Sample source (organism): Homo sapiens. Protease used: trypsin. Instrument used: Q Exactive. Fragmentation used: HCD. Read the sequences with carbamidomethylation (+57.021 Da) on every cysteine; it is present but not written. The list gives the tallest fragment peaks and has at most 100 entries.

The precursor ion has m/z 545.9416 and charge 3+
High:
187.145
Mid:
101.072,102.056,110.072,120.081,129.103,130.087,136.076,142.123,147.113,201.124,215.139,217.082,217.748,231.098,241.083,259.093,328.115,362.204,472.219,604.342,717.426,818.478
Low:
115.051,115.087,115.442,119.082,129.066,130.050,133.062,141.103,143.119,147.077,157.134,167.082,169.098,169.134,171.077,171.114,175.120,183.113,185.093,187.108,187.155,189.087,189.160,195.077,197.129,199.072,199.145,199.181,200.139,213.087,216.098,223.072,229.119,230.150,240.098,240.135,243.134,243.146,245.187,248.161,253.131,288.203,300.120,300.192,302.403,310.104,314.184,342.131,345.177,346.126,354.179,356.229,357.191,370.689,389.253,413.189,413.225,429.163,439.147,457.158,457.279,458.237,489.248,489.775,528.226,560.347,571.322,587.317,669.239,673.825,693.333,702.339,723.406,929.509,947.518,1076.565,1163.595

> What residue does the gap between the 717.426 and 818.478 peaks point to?
Observed difference: 101.052. Matching residue: threonine (T). Residue mass: 101.048.

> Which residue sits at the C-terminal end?
Lysine (K).

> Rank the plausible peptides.
TIEESEETLK[GG]NTK
Match confidence: 99%

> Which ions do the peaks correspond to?
102.056: immonium E, 129.103: y1-H2O, 130.087: y1-NH3, 147.113: y1, 187.145: a2, 189.087: int. ES-CO, 197.129: b2-H2O, 199.072: int. ES-H2O, 213.087: int. ET-H2O, 215.139: b2, 216.098: int. NT, 217.082: int. ES, 230.150: y2-H2O, 231.098: int. ET, 241.083: int. EE-H2O, 243.134: int. IE, 248.161: y2, 259.093: int. EE, 328.115: int. EES-H2O, 345.177: y3-NH3, 346.126: int. EES, 356.229: int. LK[GG], 357.191: int. K[GG]N, 362.204: y3, 457.279: int. TLK[GG], 458.237: int. K[GG]NT, 571.322: int. TLK[GG]N, 587.317: y4-NH3, 604.342: y4, 702.339: y11-H2O++, 717.426: y5, 818.478: y6, 929.509: y7-H2O, 947.518: y7, 1076.565: y8, 1163.595: y9

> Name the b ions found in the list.
b2.

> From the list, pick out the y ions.
y1, y2, y3, y4, y5, y6, y7, y8 and y9.

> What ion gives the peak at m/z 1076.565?
m/z 1076.565 is y8: the last 8 residues (EETLKNTK), charge 1+.